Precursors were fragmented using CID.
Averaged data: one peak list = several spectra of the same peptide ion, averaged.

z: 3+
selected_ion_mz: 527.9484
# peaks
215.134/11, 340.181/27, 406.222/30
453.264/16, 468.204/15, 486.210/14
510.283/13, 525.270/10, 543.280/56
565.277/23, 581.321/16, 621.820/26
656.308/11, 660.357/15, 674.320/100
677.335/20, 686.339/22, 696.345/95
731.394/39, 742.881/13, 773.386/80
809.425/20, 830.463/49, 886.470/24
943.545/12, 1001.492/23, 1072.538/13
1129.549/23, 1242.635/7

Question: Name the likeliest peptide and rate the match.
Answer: PIELGADIVMHSATK - 99%

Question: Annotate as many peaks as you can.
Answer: 406.22 y4+, 543.28 y5+, 674.32 y6+, 773.39 y7+, 886.47 y8+, 1001.49 y9+, 1072.54 y10+, 1129.55 y11+, 565.28 y11++, 1242.64 y12+, 621.82 y12++, 686.34 y13++, 742.88 y14++, 340.18 b3+, 453.26 b4+, 510.28 b5+, 581.32 b6+, 696.35 b7+, 809.43 b8+, 525.27 y5-H2O+, 656.31 y6-H2O+, 677.34 y13-H2O++

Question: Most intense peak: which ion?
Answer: The identity of the m/z 674.320 peak is y6+: the last 6 residues (MHSATK), charge 1+.